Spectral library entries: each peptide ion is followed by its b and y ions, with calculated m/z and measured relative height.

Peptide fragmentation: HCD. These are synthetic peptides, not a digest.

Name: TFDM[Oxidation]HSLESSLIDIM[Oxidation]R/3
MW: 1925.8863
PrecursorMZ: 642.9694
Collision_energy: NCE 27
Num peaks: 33
175.12 4 y1
249.12 9 b2
275.64 1 y4(2+)
322.15 5 y2
332.18 11 y5(2+)
364.15 1 b3
368.14 2 b6(2+)
388.72 4 y6(2+)
424.68 4 b7(2+)
432.24 2 y7(2+)
435.24 20 y3
489.21 18 b8(2+)
532.72 8 b9(2+)
550.27 80 y4
576.24 8 b10(2+)
648.24 2 b5
663.35 100 y5
708.86 3 y12(2+)
735.28 3 b6
746.83 2 b13(2+)
776.43 20 y6
782.38 3 y13(2+)
839.89 16 y14(2+)
848.36 8 b7
863.47 12 y7
913.43 4 y15(2+)
950.50 14 y8
977.40 13 b8
1064.44 4 b9
1079.54 4 y9
1151.47 12 b10
1264.55 7 b11
1279.66 1 y11

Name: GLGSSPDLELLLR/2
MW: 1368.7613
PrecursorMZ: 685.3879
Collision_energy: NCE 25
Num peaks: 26
171.11 17 b2
175.12 5 y1
228.13 10 b3
288.20 6 y2
315.17 11 b4
401.29 6 y3
402.20 15 b5
484.79 33 y8(2+)
499.25 1 b6
514.37 7 y4
528.31 16 y9(2+)
571.82 1 y10(2+)
600.34 9 y11(2+)
614.28 1 b7
643.41 8 y5
656.88 3 y12(2+)
727.36 1 b8
756.50 6 y6
856.40 1 b9
871.52 5 y7
968.58 100 y8
1055.61 29 y9
1082.57 1 b11
1142.64 8 y10
1195.66 1 b12
1199.66 25 y11

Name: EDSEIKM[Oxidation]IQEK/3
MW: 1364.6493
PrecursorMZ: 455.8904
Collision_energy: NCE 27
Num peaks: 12
147.11 37 y1
245.08 4 b2
276.16 6 y2
396.72 59 y6(2+)
404.21 19 y3
453.26 100 y7(2+)
517.30 26 y4
517.78 26 y8(2+)
561.30 74 y9(2+)
618.81 27 y10(2+)
664.33 30 y5
792.43 10 y6